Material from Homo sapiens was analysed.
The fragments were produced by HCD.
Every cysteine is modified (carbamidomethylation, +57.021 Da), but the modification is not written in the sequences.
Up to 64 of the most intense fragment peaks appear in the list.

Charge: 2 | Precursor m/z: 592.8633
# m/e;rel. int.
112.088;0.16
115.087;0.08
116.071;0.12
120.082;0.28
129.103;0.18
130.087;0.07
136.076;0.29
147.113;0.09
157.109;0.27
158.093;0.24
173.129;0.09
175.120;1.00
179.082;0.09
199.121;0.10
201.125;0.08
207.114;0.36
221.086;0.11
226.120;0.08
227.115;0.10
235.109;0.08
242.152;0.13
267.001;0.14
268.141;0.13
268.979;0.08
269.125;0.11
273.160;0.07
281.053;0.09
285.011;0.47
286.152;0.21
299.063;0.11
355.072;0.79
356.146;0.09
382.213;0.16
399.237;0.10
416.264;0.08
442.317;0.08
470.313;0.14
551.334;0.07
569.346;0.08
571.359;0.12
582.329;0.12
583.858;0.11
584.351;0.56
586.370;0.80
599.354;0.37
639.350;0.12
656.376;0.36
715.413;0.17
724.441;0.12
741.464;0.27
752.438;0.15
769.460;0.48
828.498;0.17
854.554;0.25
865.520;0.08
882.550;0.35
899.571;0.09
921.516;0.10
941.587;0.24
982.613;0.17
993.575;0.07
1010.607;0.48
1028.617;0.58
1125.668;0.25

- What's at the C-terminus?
  The residue is arginine (R).

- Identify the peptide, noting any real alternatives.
  RSLLEGLLQR [0.99]

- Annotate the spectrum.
  immonium R-NH3 (112.088) | y1-H2O (157.109) | y1-NH3 (158.093) | SL-CO internal (173.129) | y1 (175.120) | SL internal (201.125) | b2-NH3 (227.115) | LQ internal (242.152) | y2-NH3 (286.152) | y3-NH3 (399.237) | y3 (416.264) | a4 (442.317) | b4 (470.313) | y5-NH3 (569.346) | a5 (571.359) | b5-NH3 (582.329) | prec-H2O^2 (583.858) | prec-NH3^2 (584.351) | y5 (586.370) | b5 (599.354) | b6-NH3 (639.350) | b6 (656.376) | y6 (715.413) | a7 (741.464) | b7-NH3 (752.438) | b7 (769.460) | y7 (828.498) | a8 (854.554) | b8-NH3 (865.520) | b8 (882.550) | y8 (941.587) | a9 (982.613) | b9-NH3 (993.575) | b9 (1010.607) | y9 (1028.617)

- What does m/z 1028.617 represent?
  mz=1028.617; ion=y9; description=the last 9 residues (SLLEGLLQR), charge 1+

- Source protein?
  Beta-adrenergic receptor kinase 1 (GRK2, P25098), residues 422 to 431.

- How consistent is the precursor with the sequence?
  Expected m/z 592.8591; deviation +7.0 ppm.